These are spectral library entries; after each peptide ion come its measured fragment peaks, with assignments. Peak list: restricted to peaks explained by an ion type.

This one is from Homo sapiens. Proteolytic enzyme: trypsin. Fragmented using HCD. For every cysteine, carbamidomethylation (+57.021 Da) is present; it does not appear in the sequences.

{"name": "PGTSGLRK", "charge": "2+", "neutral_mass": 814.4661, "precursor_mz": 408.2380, "masses": [127.087,129.102,130.086,147.113,155.081,159.076,238.118,256.129,280.678,286.187,303.214,322.197,325.152,326.184,331.202,335.187,350.709,359.713,399.235,414.248,416.297,473.319,543.330,560.351,643.387,644.376,661.399,669.365,700.409,718.420], "heights": [0.16,0.11,0.05,0.08,0.36,0.03,0.02,0.08,0.02,0.03,0.02,0.09,0.02,0.03,0.04,0.11,0.06,0.06,0.31,0.02,0.02,0.12,0.02,0.27,0.03,0.03,0.37,0.02,0.17,1.00], "annotation": ["a2","y1-H2O","y1-NH3","y1","b2","internal GT","b3-H2O","b3","y5++","y2-NH3","y2","y6-H2O++","b4-H2O","b7-H2O++","y6++","b7++","y7-H2O++","y7++","p-H2O++","internal SGLR","y3","y4","y5-NH3","y5","y6-H2O","y6-NH3","y6","b7","y7-H2O","y7"]}
Estimated confidence: high

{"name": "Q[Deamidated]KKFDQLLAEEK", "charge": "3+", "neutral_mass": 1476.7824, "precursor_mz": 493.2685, "masses": [101.071,102.055,120.081,129.102,130.086,147.113,157.134,185.129,201.087,240.134,258.145,259.093,263.104,276.155,295.165,314.171,315.666,330.129,387.186,405.201,436.235,476.235,487.264,515.295,589.319,610.830,630.323,702.406,758.381,776.392,813.438,830.461,871.469,945.488], "heights": [0.03,0.15,0.25,0.67,0.20,0.33,0.06,0.12,0.13,0.25,0.38,0.08,0.04,0.52,0.11,0.08,0.33,0.06,0.23,0.14,0.11,0.96,0.41,0.08,1.00,0.10,0.14,0.28,0.13,0.03,0.04,0.06,0.11,0.03], "annotation": ["imm Q","a1","imm F","y1-H2O","y1-NH3","y1","internal LA-CO","internal LA","internal AE","b2-H2O","b2","internal EE","internal FD","y2","y5++","internal LAE","b5-H2O++","internal AEE","y3-H2O","y3","b7-H2O++","y4","p-H2O+++","b4-H2O","y5","y10++","b5-H2O","y6","b6-H2O","b6","y7-NH3","y7","b7-H2O","y8"]}
Estimated confidence: very high